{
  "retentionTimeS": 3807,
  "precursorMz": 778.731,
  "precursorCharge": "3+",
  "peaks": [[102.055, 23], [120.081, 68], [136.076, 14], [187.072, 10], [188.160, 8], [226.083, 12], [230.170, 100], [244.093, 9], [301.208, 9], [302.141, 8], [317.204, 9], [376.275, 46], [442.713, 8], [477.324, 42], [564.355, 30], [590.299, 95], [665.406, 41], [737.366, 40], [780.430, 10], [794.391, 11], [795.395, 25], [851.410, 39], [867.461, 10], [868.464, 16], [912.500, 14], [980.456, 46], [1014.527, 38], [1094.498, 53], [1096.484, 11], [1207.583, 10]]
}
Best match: (+229.16)-SSADFGGENLLFSDTSTK(+229.16) [confident, 99%]
Chemical formula: C96[13C]8H162N22[15N]2O36; Intensity explained: 87%; Backbone bonds with an ion: 15 of 17; Protein: Serotransferrin (meltf, A0A8M3B3G9); Position in protein: 308-325; Organism: Danio rerio; Measured neutral mass: 2333.171 Da; Peptide ends: one end was not made by the enzyme
Peak labels:
- 376.275: y1
- 477.324: y2
- 564.355: y3
- 665.406: y4
- 780.430: y5
- 867.461: y6
- 1014.527: y7
- 317.204: b1
- 590.299: b4
- 737.366: b5
- 794.391: b6
- 851.410: b7
- 980.456: b8
- 1094.498: b9
- 1207.583: b10
- 187.072: internal-AD
- 226.083: internal-EN-H2O
- 244.093: internal-EN
- 102.055: E immonium
- 120.081: F immonium
- 230.170: intact tag

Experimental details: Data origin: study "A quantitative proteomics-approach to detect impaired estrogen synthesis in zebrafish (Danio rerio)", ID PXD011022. Sample organism: Danio rerio. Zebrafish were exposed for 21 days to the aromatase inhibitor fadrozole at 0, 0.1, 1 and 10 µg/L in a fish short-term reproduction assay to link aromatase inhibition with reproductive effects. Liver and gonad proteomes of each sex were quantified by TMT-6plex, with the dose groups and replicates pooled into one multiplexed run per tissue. Sample conditions: material: testis; time: 21 days exposure. Digested with trypsin. Instrument used: Q Exactive.